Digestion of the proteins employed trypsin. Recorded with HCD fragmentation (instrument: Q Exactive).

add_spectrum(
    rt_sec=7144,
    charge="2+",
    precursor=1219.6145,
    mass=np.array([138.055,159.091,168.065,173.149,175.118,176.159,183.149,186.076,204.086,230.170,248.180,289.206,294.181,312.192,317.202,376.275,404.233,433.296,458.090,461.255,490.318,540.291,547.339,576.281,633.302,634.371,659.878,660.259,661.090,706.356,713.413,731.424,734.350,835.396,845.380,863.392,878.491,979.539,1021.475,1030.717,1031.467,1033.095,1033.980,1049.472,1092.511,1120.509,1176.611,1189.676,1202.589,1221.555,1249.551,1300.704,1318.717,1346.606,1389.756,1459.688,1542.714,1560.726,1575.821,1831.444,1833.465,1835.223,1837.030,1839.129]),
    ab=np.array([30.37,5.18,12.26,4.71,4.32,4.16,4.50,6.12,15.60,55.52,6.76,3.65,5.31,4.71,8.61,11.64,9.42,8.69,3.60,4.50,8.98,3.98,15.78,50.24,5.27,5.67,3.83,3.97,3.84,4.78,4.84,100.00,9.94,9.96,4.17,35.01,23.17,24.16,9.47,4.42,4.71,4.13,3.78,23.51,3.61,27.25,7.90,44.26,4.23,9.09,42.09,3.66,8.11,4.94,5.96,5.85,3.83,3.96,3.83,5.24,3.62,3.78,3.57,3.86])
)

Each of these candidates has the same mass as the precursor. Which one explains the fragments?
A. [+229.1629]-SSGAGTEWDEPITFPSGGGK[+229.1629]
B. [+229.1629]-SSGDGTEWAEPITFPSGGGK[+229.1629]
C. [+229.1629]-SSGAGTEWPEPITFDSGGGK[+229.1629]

Choose B, [+229.1629]-SSGDGTEWAEPITFPSGGGK[+229.1629]. How many b and y ions match? 18 for A, 25 for B and 8 for C.

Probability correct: 0.99
Interpreted peaks:
imm. W 159.091
whole tag 230.170
a1 289.206
int. PIT-H2O 294.181
int. PIT 312.192
b1 317.202
y1 376.275
b2 404.233
y2 433.296
b3 461.255
y3 490.318
y4 547.339
b4 576.281
b5 633.302
y5 634.371
a6 706.356
y6-H2O 713.413
y6 731.424
b6 734.350
a7 835.396
b7-H2O 845.380
b7 863.392
y7 878.491
y8 979.539
a8 1021.475
b8-H2O 1031.467
b8 1049.472
a9 1092.511
b9 1120.509
y10 1189.676
a10 1221.555
b10 1249.551
y11-H2O 1300.704
y11 1318.717
b11 1346.606
y12 1389.756
b12 1459.688
b13-H2O 1542.714
b13 1560.726
y13 1575.821